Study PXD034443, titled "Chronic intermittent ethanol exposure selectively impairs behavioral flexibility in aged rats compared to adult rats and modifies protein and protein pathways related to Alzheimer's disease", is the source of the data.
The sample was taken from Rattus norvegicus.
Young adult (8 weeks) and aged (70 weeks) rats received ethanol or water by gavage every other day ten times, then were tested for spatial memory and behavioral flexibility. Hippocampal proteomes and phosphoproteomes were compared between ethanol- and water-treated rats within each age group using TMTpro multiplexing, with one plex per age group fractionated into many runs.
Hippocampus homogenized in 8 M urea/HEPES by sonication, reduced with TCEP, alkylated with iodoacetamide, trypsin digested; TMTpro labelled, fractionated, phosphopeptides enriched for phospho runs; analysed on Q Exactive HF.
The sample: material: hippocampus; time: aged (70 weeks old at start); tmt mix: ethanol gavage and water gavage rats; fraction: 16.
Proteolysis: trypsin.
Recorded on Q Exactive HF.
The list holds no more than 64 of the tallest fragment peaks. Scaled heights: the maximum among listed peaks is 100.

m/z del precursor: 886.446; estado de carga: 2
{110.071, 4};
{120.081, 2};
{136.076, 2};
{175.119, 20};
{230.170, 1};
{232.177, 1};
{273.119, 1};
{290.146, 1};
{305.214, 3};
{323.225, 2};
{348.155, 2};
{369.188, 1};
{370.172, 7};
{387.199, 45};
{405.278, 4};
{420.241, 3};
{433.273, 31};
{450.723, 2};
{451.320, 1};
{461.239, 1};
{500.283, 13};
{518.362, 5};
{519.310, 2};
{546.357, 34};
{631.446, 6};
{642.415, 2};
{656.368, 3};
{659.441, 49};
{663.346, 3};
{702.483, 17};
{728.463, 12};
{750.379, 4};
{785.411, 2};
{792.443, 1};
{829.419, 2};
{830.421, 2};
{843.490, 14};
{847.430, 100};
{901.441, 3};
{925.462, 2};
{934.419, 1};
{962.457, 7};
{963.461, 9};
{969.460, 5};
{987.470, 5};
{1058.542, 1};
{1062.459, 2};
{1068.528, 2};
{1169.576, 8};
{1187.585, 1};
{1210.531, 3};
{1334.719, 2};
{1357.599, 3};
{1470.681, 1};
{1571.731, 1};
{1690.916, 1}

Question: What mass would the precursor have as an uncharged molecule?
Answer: 1770.877 Da. Working: subtract the proton mass 1.00728 from the m/z, then multiply by 2.

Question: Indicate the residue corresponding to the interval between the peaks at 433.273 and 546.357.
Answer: The peaks are 113.084 apart, matching leucine or isoleucine (L/I) with residue mass 113.084.

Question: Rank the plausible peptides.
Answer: (+304.21)-QLIC(+47.98)DPSYIPDR, 90%

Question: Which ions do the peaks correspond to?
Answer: 847.43 is y7 | 659.44 is b3 | 387.20 is y3 | 546.36 is b2 | 433.27 is b1 | 175.12 is y1 | 500.28 is y4 | 962.46 is y8 | 370.17 is y3-NH3 | 631.45 is a3 | 518.36 is a2 | 405.28 is a1 | 750.38 is y6 | 305.21 is tag ion | 663.35 is y5 | 348.16 is internal PSY | 830.42 is y7-H2O 13C | 829.42 is y7-H2O | 925.46 is b5 | 642.42 is b3-NH3 | 136.08 is imm Y | 290.15 is y2 | 273.12 is y2-NH3 | 369.19 is y3-H2O | 461.24 is internal PSYI

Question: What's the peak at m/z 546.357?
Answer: The peak at m/z 546.357 belongs to b2, i.e. the first 2 residues (QL), charge 1+.

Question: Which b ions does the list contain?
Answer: b1, b2, b3 and b5.

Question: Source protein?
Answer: Rab GDP dissociation inhibitor alpha (Gdi1, P50398), residues 279 to 290.